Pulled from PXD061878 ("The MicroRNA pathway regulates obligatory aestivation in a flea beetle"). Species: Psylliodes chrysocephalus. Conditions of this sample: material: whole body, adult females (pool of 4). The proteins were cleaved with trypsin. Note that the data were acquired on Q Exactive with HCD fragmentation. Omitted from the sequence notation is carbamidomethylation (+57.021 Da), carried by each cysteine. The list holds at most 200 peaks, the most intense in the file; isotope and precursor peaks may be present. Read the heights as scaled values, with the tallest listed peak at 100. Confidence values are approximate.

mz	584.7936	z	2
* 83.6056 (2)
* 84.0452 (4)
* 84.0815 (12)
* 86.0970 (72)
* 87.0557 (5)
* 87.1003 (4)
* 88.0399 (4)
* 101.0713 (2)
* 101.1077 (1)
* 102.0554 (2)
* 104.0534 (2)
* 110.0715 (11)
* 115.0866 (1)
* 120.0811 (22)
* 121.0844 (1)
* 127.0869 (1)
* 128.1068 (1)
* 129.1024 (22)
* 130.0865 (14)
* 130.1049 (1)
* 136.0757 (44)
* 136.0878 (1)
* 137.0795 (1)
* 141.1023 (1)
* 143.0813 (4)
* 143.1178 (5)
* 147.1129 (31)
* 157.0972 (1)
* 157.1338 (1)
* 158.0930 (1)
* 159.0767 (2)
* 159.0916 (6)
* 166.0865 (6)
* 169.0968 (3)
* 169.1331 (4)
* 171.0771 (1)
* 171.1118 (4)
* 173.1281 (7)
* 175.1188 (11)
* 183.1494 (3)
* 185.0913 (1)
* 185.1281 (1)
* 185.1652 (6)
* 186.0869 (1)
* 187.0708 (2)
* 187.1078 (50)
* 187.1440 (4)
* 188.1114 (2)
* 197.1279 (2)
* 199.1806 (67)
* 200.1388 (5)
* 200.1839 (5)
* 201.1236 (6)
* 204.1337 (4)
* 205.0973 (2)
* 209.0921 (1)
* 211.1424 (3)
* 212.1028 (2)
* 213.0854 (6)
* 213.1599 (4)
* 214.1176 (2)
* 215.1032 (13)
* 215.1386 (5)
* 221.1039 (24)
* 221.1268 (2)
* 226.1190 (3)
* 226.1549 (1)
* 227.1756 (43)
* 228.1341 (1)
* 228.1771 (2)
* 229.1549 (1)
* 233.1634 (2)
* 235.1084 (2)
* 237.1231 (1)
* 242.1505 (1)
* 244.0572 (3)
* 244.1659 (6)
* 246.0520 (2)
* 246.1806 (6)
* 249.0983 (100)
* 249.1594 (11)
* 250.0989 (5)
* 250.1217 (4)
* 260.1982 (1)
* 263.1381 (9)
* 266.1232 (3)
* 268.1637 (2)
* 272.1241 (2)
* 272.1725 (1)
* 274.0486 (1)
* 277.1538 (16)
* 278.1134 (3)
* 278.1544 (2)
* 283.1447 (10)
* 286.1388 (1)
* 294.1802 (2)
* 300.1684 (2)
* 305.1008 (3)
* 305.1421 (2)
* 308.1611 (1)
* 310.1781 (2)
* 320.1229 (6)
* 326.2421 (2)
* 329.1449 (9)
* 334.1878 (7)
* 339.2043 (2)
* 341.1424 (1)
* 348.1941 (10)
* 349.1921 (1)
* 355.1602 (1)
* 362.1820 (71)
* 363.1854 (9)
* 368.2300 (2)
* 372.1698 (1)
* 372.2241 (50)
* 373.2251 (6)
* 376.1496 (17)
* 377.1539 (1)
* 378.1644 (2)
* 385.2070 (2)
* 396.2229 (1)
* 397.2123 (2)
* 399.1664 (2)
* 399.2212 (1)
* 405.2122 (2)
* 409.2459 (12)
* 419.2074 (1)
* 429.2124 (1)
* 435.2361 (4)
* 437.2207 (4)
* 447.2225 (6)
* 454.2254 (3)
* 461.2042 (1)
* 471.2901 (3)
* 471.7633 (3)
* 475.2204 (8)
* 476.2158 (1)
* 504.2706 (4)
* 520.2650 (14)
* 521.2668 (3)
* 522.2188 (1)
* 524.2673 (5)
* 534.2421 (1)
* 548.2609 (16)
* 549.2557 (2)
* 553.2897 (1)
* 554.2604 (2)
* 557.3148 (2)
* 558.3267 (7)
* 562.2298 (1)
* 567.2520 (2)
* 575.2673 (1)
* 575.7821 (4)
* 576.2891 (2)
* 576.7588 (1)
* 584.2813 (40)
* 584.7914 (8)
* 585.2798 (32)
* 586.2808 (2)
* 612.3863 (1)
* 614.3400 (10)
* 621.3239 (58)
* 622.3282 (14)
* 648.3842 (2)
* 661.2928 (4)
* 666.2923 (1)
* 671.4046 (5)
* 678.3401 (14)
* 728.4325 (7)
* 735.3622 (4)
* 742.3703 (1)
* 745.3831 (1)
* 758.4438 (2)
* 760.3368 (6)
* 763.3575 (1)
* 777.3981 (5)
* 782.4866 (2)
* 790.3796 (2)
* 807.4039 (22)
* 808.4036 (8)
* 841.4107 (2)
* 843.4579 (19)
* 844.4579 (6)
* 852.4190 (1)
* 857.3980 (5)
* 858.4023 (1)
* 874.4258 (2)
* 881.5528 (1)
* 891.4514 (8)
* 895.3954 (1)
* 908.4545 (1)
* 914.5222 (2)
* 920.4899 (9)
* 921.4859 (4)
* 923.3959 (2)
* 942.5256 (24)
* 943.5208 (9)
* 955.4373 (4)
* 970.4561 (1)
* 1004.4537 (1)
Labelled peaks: 84.0452 a1+, 84.0815 imm K-NH3, 86.0970 imm L/I, 87.1003 imm L/I isotope, 88.0399 imm D, 101.0713 imm Q, 101.1077 imm K, 110.0715 imm H, 129.1024 y1-H2O+, 130.0865 y1-NH3+, 130.1049 y1-H2O+ isotope, 136.0757 imm Y, 137.0795 imm Y isotope, 147.1129 y1+, 159.0916 imm W, 185.0913 int(PD-CO), 213.0854 int(PD), 221.1039 a2+, 229.1549 y2-NH3+, 246.1806 y2+, 249.0983 b2+, 250.0989 b2+ isotope, 263.1381 int(YV), 266.1232 b4-NH3++, 300.1684 int(LW), 334.1878 a3+, 362.1820 b3+, 363.1854 b3+ isotope, 376.1496 int(PDY), 377.1539 int(PDY) isotope, 378.1644 int(DYV), 399.1664 int(WPD), 409.2459 y3+, 475.2204 int(PDYV), 520.2650 a4+, 521.2668 a4+ isotope, 524.2673 y4+, 548.2609 b4+, 562.2298 int(WPDY), 575.7821 prec-H2O++, 576.2891 prec-H2O++ isotope, 584.7914 prec++, 621.3239 y5+, 622.3282 y5+ isotope, 760.3368 b6+, 790.3796 y6-NH3+, 807.4039 y6+, 808.4036 y6+ isotope, 920.4899 y7+, 921.4859 y7+ isotope, 923.3959 b7+, 1004.4537 b8-H2O+
Peptide matches: {"[Gln->pyro-Glu]-QHLWPDYVK": "confident"}
Modifications: cyclisation to pyroglutamate on the N-terminus | Calculated monoisotopic mass: 1167.5713 Da | Precursor error: +1.2 ppm | Explained intensity: 47% | Source protein: Growth hormone-inducible transmembrane protein (PSYICH_LOCUS3558, A0A9P0CMT9) | Position in protein: 99-107 | Species: Psylliodes chrysocephalus | Measured neutral mass: 1167.573 Da | Residues whose order the peaks leave open: Q1-H2